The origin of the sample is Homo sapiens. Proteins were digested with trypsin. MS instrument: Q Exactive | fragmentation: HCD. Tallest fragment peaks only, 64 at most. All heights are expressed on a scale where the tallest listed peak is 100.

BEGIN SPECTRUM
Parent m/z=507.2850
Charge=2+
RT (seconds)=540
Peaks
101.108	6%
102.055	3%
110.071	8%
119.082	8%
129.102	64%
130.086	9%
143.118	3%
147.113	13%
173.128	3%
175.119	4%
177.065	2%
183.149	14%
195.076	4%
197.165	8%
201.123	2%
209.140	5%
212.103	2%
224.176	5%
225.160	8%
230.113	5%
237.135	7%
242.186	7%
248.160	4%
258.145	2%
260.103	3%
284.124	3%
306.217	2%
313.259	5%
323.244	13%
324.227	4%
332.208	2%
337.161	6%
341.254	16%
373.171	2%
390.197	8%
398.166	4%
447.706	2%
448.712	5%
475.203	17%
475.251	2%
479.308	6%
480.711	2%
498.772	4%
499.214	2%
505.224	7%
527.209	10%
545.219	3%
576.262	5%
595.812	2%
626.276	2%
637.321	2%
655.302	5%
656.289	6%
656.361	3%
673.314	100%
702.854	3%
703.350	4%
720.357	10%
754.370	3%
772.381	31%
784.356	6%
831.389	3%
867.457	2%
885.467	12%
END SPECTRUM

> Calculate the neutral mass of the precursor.
1012.555 Da, i.e. (m/z − 1.00728) × 2.

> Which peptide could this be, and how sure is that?
  KLVPADNEK (confidence 0.99)

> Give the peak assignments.
101.108	a1
102.055	E immonium
129.102	y1-H2O
130.086	y1-NH3
147.113	y1
224.176	b2-H2O
225.160	b2-NH3
242.186	b2
258.145	y2-H2O
284.124	internal PAD
313.259	a3
323.244	b3-H2O
324.227	b3-NH3
337.161	y6^2
341.254	b3
373.171	y3-NH3
390.197	y3
398.166	internal PADN
498.772	precursor-NH3^2
505.224	y4
527.209	internal PADNE
576.262	y5
655.302	y6-H2O
656.289	y6-NH3
673.314	y6
754.370	y7-H2O
772.381	y7
867.457	b8
885.467	y8